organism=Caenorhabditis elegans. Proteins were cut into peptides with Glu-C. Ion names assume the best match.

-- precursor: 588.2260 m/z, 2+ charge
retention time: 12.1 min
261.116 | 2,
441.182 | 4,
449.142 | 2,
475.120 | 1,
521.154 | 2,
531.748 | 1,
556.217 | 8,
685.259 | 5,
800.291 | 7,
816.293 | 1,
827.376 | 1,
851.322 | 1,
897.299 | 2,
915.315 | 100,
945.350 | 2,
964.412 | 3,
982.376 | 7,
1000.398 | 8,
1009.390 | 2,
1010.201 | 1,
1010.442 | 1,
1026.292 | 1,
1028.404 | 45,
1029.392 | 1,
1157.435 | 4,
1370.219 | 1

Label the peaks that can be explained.
556.217: b5
685.259: b6
800.291: b7
915.315: b8
1028.404: b9
851.322: b8-64
897.299: b8-18
1000.398: a9

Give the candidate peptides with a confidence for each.
M[Oxidation]HGVDEDDLE
Confidence: probable, 95%